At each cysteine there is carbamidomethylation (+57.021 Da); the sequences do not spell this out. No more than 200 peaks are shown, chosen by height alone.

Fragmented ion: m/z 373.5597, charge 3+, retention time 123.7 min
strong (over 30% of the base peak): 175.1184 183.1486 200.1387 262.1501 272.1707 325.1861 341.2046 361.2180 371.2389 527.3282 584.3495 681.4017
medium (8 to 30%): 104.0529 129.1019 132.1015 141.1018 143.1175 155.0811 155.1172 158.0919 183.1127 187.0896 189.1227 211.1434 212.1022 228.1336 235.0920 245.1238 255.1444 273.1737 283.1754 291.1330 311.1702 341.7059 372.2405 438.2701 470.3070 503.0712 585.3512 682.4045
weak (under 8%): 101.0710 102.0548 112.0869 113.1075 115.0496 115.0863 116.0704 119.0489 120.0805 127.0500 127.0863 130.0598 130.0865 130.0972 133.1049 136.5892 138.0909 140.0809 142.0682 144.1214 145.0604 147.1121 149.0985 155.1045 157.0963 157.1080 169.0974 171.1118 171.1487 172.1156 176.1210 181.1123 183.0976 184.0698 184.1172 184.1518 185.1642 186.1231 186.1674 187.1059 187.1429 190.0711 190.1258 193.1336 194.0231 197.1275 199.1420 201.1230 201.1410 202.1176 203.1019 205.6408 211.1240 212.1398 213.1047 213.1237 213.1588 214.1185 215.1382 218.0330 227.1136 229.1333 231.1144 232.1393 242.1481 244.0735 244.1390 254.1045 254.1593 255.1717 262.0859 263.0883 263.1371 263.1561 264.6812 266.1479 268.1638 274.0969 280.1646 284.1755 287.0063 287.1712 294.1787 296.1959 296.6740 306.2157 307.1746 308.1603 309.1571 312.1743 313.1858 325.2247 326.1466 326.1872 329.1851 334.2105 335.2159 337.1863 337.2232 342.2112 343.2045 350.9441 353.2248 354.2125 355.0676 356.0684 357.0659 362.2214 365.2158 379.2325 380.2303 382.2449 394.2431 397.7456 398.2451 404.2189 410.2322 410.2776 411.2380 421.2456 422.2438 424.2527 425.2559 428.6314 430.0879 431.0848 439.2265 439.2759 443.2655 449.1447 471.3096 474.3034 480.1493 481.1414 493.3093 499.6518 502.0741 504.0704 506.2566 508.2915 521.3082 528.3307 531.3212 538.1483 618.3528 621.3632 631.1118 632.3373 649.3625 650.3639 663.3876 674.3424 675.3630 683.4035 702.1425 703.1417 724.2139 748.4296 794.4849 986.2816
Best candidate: NLPLPGGVVPR (0.99)
Formula: C51H87N15O13 | Precursor error: -3.1 ppm | Intensity explained: 64% | Source protein: Galectin-3 (LGALS3, P17931) | Protein positions: 119-129 | Protein's organism: Homo sapiens | Measured neutral mass: 1117.657 Da | Order not shown by the fragments: N1-L2
Assigned peaks: R-NH3 immonium (112.0869) | internal GG (115.0496) | internal PG-CO (127.0863) | internal GV-CO (129.1019) | y2^2 (136.5892) | internal PG (155.0811) | internal GV (157.0963) | y1-H2O (157.1080) | y1-NH3 (158.0919) | internal VV-CO (171.1487) | y1 (175.1184) | y1 13C (176.1210) | internal LP-CO (183.1486) | internal LP-CO 13C (184.1518) | y3^2 (186.1231) | internal VP (197.1275) | internal VV (199.1420) | a2 (200.1387) | a2 13C (201.1410) | internal LP (211.1434) | internal PGG (212.1022) | internal PGG 13C (213.1047) | internal GGV (214.1185) | b2 (228.1336) | y2-H2O (254.1593) | y2-NH3 (255.1444) | internal LPG (268.1638) | y2 (272.1707) | y2 13C (273.1737) | internal VVP (296.1959) | b3-H2O (307.1746) | b3-NH3 (308.1603) | internal PGGV (311.1702) | internal PGGV 13C (312.1743) | internal GGVV (313.1858) | b3 (325.1861) | b3 13C (326.1872) | y7^2 (341.2046) | y7^2 13C (341.7059) | y7^2 13C2 (342.2112) | y3-NH3 (354.2125) | internal PLPG (365.2158) | y3 (371.2389) | y3 13C (372.2405) | y8^2 (397.7456) | y8^2 13C (398.2451) | a4 (410.2776) | b4-NH3 (421.2456) | b4 (438.2701) | b4 13C (439.2759) | y4 (470.3070) | y4 13C (471.3096) | internal PLPGGV (521.3082) | y5 (527.3282) | y5 13C (528.3307) | y6 (584.3495) | y6 13C (585.3512) | b7-NH3 (632.3373) | b7 (649.3625) | b7 13C (650.3639) | y7 (681.4017) | y7 13C (682.4045) | y7 13C2 (683.4035) | b8 (748.4296) | y8 (794.4849)

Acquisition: Sample origin: Homo sapiens. The sample: material: colorectal tissue, microdissected cells (FFPE); clinical group: normal mucosa. The data were collected using HCD fragmentation.